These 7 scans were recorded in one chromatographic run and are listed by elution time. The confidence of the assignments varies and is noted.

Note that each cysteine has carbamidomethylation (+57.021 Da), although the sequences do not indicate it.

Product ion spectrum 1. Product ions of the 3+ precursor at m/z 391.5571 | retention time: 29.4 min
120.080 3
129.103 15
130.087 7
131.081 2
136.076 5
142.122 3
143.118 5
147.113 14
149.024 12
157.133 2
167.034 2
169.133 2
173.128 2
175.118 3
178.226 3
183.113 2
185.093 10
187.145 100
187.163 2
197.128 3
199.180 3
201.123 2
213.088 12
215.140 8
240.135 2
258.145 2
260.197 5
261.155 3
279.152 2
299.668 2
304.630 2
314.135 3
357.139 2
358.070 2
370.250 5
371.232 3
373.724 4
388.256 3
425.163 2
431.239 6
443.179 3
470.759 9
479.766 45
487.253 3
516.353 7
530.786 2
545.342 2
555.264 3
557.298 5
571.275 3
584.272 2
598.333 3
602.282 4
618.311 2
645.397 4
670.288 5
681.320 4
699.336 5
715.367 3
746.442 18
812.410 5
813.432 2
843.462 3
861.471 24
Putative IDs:
* TLPDTEKQIK [confident]
Intensity explained: 74%; Backbone bonds with an ion: 8 of 9; Neutral mass: 1171.649 Da; Residues the ladder does not order: T1-L2
Assignments:
120.080 3 ?
129.103 15 y1-H2O
130.087 7 y1-NH3
131.081 2 ?
136.076 5 ?
142.122 3 ?
143.118 5 ?
147.113 14 y1
149.024 12 ?
157.133 2 ?
167.034 2 ?
169.133 2 ?
173.128 2 ?
175.118 3 ?
178.226 3 ?
183.113 2 ?
185.093 10 internal-PD-CO
187.145 100 a2
187.163 2 ?
197.128 3 b2-H2O
199.180 3 ?
201.123 2 ?
213.088 12 internal-PD
215.140 8 b2
240.135 2 internal-EK-H2O
258.145 2 internal-EK
260.197 5 y2
261.155 3 ?
279.152 2 ?
299.668 2 ?
304.630 2 ?
314.135 3 internal-PDT
357.139 2 ?
358.070 2 ?
370.250 5 ?
371.232 3 y3-NH3
373.724 4 y6²⁺
388.256 3 y3
425.163 2 ?
431.239 6 y7²⁺
443.179 3 internal-PDTE
470.759 9 y8-H2O²⁺
479.766 45 y8²⁺
487.253 3 internal-TEKQ
516.353 7 y4
530.786 2 ?
545.342 2 ?
555.264 3 ?
557.298 5 ?
571.275 3 internal-PDTEK
584.272 2 ?
598.333 3 ?
602.282 4 ?
618.311 2 ?
645.397 4 y5
670.288 5 ?
681.320 4 ?
699.336 5 internal-PDTEKQ
715.367 3 ?
746.442 18 y6
812.410 5 ?
813.432 2 ?
843.462 3 y7-H2O
861.471 24 y7

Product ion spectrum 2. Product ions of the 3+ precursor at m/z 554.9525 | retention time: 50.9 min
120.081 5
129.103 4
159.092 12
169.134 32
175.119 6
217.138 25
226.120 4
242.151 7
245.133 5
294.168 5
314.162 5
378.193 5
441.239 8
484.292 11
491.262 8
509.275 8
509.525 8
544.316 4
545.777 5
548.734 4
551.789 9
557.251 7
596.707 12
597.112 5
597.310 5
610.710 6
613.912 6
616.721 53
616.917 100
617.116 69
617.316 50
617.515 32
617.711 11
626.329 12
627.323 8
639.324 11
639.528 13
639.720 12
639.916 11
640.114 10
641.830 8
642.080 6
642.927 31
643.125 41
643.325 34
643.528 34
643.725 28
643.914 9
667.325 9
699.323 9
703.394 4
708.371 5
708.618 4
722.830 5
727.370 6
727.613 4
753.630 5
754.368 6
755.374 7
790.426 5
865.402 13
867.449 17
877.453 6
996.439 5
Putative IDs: unknown
Neutral mass: 1661.836 Da

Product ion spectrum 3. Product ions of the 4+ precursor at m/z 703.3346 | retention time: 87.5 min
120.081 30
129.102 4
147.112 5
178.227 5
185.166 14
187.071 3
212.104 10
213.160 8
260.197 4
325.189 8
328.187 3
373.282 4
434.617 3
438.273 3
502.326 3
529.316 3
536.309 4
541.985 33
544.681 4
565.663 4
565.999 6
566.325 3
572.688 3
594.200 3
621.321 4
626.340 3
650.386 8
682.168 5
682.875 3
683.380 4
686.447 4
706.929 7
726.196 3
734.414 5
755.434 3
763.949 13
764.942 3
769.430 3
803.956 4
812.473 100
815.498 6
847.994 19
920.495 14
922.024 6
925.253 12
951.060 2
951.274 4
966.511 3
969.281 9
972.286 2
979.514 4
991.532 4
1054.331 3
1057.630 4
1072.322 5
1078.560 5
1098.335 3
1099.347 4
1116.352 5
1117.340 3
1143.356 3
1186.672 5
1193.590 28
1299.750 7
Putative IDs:
* DATNVGDEGGFAPNILENKEALELLK with an iron(III) ion in place of three protons (+52.911 Da); the site is not settled [probable]
Neutral mass: 2809.309 Da
Assignments:
120.081 30 imm F
129.102 4 y1-H2O
147.112 5 y1
178.227 5 ?
185.166 14 ?
187.071 3 b2
212.104 10 internal-PN
213.160 8 ?
260.197 4 y2
325.189 8 internal-PNI
328.187 3 ?
373.282 4 y3
434.617 3 ?
438.273 3 internal-PNIL
502.326 3 y4
529.316 3 y9²⁺
536.309 4 ?
541.985 33 y14³⁺
544.681 4 ?
565.663 4 y15³⁺
565.999 6 y15³⁺ iso1
566.325 3 ?
572.688 3 ?
594.200 3 ?
621.321 4 ?
626.340 3 ?
650.386 8 y11²⁺
682.168 5 ?
682.875 3 ?
683.380 4 ?
686.447 4 y6
706.929 7 y12²⁺
726.196 3 b7
734.414 5 ?
755.434 3 y13-NH3²⁺
763.949 13 y13²⁺
764.942 3 ?
769.430 3 ?
803.956 4 y14-NH3²⁺
812.473 100 y14²⁺
815.498 6 y7
847.994 19 y15²⁺
920.495 14 ?
922.024 6 ?
925.253 12 ?
951.060 2 ?
951.274 4 b10-H2O
966.511 3 ?
969.281 9 b10
972.286 2 ?
979.514 4 ?
991.532 4 ?
1054.331 3 ?
1057.630 4 y9
1072.322 5 ?
1078.560 5 ?
1098.335 3 b11-H2O
1099.347 4 b11-H2O iso1
1116.352 5 b11
1117.340 3 ?
1143.356 3 ?
1186.672 5 y10
1193.590 28 ?
1299.750 7 y11

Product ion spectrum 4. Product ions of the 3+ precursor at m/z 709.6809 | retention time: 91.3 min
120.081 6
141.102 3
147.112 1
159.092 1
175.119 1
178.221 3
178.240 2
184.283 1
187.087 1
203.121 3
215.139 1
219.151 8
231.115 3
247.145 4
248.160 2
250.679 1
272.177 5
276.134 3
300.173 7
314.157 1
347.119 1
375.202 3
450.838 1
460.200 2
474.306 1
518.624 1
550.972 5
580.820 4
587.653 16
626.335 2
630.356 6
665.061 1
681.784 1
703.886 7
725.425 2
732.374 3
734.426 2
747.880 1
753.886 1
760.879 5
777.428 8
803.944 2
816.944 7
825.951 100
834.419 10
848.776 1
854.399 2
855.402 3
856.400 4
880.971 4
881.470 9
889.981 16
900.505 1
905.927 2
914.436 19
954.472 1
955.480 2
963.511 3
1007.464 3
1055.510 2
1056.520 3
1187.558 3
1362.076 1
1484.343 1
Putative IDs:
* IWCFGPDGTGPNILTDITK with a sodium ion in place of a proton (+21.982 Da); the site is not settled [possible]
Neutral mass: 2126.021 Da
Assignments:
120.081 6 imm F
141.102 3 ?
147.112 1 y1
159.092 1 imm W
175.119 1 ?
178.221 3 ?
178.240 2 ?
184.283 1 ?
187.087 1 ?
203.121 3 ?
215.139 1 ?
219.151 8 ?
231.115 3 ?
247.145 4 ?
248.160 2 y2
250.679 1 ?
272.177 5 a2
276.134 3 ?
300.173 7 b2
314.157 1 ?
347.119 1 ?
375.202 3 ?
450.838 1 ?
460.200 2 b3
474.306 1 ?
518.624 1 ?
550.972 5 ?
580.820 4 ?
587.653 16 ?
626.335 2 y12²⁺
630.356 6 ?
665.061 1 ?
681.784 1 ?
703.886 7 ?
725.425 2 ?
732.374 3 y14²⁺
734.426 2 ?
747.880 1 ?
753.886 1 ?
760.879 5 y15²⁺
777.428 8 ?
803.944 2 ?
816.944 7 ?
825.951 100 ?
834.419 10 y16²⁺
848.776 1 ?
854.399 2 ?
855.402 3 ?
856.400 4 ?
880.971 4 ?
881.470 9 ?
889.981 16 ?
900.505 1 ?
905.927 2 y17-NH3²⁺
914.436 19 y17²⁺
954.472 1 ?
955.480 2 ?
963.511 3 ?
1007.464 3 y18²⁺
1055.510 2 ?
1056.520 3 ?
1187.558 3 ?
1362.076 1 ?
1484.343 1 ?

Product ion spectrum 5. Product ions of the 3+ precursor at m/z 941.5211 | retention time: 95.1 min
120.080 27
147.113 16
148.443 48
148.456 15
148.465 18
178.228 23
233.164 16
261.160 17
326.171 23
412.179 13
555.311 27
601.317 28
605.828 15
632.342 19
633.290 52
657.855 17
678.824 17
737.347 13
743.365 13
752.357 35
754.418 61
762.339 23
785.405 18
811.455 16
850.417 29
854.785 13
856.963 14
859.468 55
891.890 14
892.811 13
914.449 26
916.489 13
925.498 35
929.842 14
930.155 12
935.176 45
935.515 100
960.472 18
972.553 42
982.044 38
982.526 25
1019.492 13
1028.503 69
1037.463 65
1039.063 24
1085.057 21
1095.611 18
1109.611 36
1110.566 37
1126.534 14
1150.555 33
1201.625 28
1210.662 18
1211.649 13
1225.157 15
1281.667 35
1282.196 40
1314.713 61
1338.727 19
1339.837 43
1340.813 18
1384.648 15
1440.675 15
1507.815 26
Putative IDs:
* IFGGLDRLAEELPSLTHLNLSGNNLK with an M+1 precursor [probable]
Intensity explained: 47%; Backbone bonds with an ion: 11 of 25; Neutral mass: 2821.541 Da (M+1 peak); Residues the ladder does not order: I1-F2, G3-E11, P13-L15, S21-N24
Assignments:
120.080 27 imm F
147.113 16 y1
148.443 48 ?
148.456 15 ?
148.465 18 ?
178.228 23 ?
233.164 16 a2
261.160 17 b2
326.171 23 ?
412.179 13 ?
555.311 27 y10²⁺
601.317 28 b11²⁺
605.828 15 y11²⁺
632.342 19 y6
633.290 52 ?
657.855 17 b12²⁺
678.824 17 ?
737.347 13 ?
743.365 13 ?
752.357 35 ?
754.418 61 y14²⁺
762.339 23 ?
785.405 18 ?
811.455 16 ?
850.417 29 ?
854.785 13 ?
856.963 14 b16²⁺
859.468 55 y8
891.890 14 ?
892.811 13 ?
914.449 26 ?
916.489 13 b17-H2O²⁺
925.498 35 b17²⁺
929.842 14 ?
930.155 12 ?
935.176 45 p-H2O³⁺
935.515 100 p-NH3³⁺
960.472 18 ?
972.553 42 y9
982.044 38 b18²⁺
982.526 25 ?
1019.492 13 ?
1028.503 69 ?
1037.463 65 ?
1039.063 24 b19²⁺
1085.057 21 ?
1095.611 18 b20²⁺
1109.611 36 y10
1110.566 37 ?
1126.534 14 ?
1150.555 33 ?
1201.625 28 b11
1210.662 18 y11
1211.649 13 ?
1225.157 15 ?
1281.667 35 b24²⁺
1282.196 40 ?
1314.713 61 b12
1338.727 19 ?
1339.837 43 ?
1340.813 18 ?
1384.648 15 ?
1440.675 15 ?
1507.815 26 y14

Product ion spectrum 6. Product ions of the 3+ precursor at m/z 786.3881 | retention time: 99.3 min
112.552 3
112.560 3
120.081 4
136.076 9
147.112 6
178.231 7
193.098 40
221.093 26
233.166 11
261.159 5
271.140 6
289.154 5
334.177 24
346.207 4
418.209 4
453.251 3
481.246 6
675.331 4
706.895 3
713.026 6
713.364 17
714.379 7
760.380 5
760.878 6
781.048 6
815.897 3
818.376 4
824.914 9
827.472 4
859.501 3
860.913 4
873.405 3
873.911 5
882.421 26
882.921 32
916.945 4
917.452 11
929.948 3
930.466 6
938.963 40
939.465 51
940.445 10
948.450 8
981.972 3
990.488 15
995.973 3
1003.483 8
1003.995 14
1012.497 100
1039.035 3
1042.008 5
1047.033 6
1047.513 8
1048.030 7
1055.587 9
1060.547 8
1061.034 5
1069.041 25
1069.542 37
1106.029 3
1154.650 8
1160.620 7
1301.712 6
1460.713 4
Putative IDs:
* GYIFIDEAHITEALTWLAQK with a calcium ion in place of two protons (+37.947 Da); the site is not settled [probable]
Neutral mass: 2356.142 Da
Assignments:
112.552 3 ?
112.560 3 ?
120.081 4 imm F
136.076 9 imm Y
147.112 6 y1
178.231 7 ?
193.098 40 a2
221.093 26 b2
233.166 11 internal-IF-CO
261.159 5 internal-IF
271.140 6 ?
289.154 5 ?
334.177 24 b3
346.207 4 y3
418.209 4 ?
453.251 3 a4
481.246 6 b4
675.331 4 y17³⁺
706.895 3 ?
713.026 6 y18³⁺
713.364 17 ?
714.379 7 ?
760.380 5 ?
760.878 6 ?
781.048 6 ?
815.897 3 y14-H2O²⁺
818.376 4 ?
824.914 9 y14²⁺
827.472 4 ?
859.501 3 y7
860.913 4 ?
873.405 3 ?
873.911 5 y15-NH3²⁺
882.421 26 y15²⁺
882.921 32 y15²⁺ iso1
916.945 4 ?
917.452 11 ?
929.948 3 y16-H2O²⁺
930.466 6 ?
938.963 40 y16²⁺
939.465 51 y16²⁺ iso1
940.445 10 ?
948.450 8 ?
981.972 3 ?
990.488 15 ?
995.973 3 ?
1003.483 8 y17-H2O²⁺
1003.995 14 ?
1012.497 100 y17²⁺
1039.035 3 ?
1042.008 5 b18²⁺
1047.033 6 ?
1047.513 8 ?
1048.030 7 ?
1055.587 9 ?
1060.547 8 ?
1061.034 5 ?
1069.041 25 y18²⁺
1069.542 37 y18²⁺ iso1
1106.029 3 b19²⁺
1154.650 8 ?
1160.620 7 ?
1301.712 6 ?
1460.713 4 ?

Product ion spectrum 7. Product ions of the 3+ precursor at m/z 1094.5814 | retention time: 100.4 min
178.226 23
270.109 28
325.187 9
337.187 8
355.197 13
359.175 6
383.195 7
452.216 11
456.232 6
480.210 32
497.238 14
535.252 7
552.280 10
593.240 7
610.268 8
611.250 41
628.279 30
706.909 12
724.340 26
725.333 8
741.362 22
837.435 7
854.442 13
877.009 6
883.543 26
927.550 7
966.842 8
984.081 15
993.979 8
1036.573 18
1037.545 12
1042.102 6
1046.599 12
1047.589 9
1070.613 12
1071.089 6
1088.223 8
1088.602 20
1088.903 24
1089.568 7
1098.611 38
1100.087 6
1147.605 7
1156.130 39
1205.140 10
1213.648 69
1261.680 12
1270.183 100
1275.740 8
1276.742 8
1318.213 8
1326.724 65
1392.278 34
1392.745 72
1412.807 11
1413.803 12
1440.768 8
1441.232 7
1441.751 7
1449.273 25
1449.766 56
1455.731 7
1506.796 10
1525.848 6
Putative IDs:
* DGPLNMILDDGGDLTNLIHTKYPQLLSGIR with an M+2 precursor [confident]
Intensity explained: 70%; Backbone bonds with an ion: 15 of 29; Neutral mass: 3280.722 Da (M+2 peak); Residues the ladder does not order: D1-P3, G11-D13, N16-I18, T20-K21, P23-R30
Assignments:
178.226 23 ?
270.109 28 b3
325.187 9 internal-PLN
337.187 8 ?
355.197 13 a4
359.175 6 internal-LNM
383.195 7 b4
452.216 11 ?
456.232 6 internal-PLNM
480.210 32 b5-NH3
497.238 14 b5
535.252 7 ?
552.280 10 ?
593.240 7 ?
610.268 8 b6-H2O
611.250 41 b6-NH3
628.279 30 b6
706.909 12 y12²⁺
724.340 26 b7-NH3
725.333 8 ?
741.362 22 b7
837.435 7 ?
854.442 13 b8
877.009 6 y15²⁺
883.543 26 y8
927.550 7 y16²⁺
966.842 8 ?
984.081 15 y17²⁺
993.979 8 b19-H2O²⁺
1036.573 18 ?
1037.545 12 ?
1042.102 6 ?
1046.599 12 y9
1047.589 9 ?
1070.613 12 ?
1071.089 6 ?
1088.223 8 p-NH3³⁺
1088.602 20 ?
1088.903 24 ?
1089.568 7 ?
1098.611 38 y20²⁺
1100.087 6 ?
1147.605 7 y21-NH3²⁺
1156.130 39 y21²⁺
1205.140 10 y22-NH3²⁺
1213.648 69 y22²⁺
1261.680 12 y23-NH3²⁺
1270.183 100 y23²⁺
1275.740 8 y11
1276.742 8 y11 iso1
1318.213 8 y24-NH3²⁺
1326.724 65 y24²⁺
1392.278 34 ?
1392.745 72 ?
1412.807 11 y12
1413.803 12 y12 iso1
1440.768 8 y26-NH3²⁺
1441.232 7 ?
1441.751 7 ?
1449.273 25 y26²⁺
1449.766 56 y26²⁺ iso1
1455.731 7 ?
1506.796 10 ?
1525.848 6 ?

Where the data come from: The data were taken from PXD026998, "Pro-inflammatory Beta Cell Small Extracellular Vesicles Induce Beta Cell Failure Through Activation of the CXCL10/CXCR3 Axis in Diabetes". The origin of the sample is Mus musculus. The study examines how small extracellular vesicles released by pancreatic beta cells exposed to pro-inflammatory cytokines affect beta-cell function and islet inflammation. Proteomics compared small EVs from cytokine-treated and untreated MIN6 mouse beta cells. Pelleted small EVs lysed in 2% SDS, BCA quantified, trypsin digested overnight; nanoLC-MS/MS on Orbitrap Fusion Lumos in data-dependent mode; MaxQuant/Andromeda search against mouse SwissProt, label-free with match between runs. The sample: strain: MIN6; material: small extracellular vesicles from beta cells; treatment: pro-inflammatory cytokines. Enzyme: trypsin. Instrument used: Orbitrap Fusion Lumos. Fragmentation used: HCD.